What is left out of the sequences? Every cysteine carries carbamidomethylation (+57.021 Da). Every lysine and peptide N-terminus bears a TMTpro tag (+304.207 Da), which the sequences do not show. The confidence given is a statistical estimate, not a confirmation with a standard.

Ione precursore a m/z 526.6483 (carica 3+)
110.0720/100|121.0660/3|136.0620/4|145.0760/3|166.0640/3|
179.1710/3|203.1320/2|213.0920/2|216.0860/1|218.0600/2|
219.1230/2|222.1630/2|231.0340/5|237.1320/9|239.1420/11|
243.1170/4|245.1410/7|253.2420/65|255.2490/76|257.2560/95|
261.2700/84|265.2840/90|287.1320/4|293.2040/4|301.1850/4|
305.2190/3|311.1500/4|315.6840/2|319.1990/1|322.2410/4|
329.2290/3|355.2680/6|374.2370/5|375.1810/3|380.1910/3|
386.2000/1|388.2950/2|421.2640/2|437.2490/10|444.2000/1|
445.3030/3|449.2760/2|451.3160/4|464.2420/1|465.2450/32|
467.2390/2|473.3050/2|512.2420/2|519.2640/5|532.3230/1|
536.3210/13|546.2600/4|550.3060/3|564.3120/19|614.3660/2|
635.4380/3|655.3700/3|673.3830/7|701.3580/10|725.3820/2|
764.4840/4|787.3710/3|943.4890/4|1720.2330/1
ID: CVHLEALK (0.98)
Molecular formula: C58[13C]14H122N14[15N]4O18S | Matched intensity: 27% | Bond coverage: 5 of 7 | Residues the ladder does not order: H3-L4, A6-L7
Peaks accounted for: 451.3160 = y1 +K | 635.4380 = y3 +AL | 764.4840 = y4 +E | 465.2450 = b1 +C | 564.3120 = b2 +V | 943.4890 = b5 +HLE | 374.2370 = y4-NH3++ | 437.2490 = a1 | 536.3210 = a2 | 673.3830 = a3 | 380.1910 = HLE internal | 110.0720 = imm H

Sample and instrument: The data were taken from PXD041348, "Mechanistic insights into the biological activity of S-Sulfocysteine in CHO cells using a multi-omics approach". The sample material stems from Cricetulus griseus. Sample conditions: run type: fraction series; strain: CHO-K1 GS; material: cells; extract: tryptic peptides, high pH reversed-phase fraction; fraction: fraction 3. The peptides result from digestion with trypsin. Instrument for these spectra: timsTOF Pro.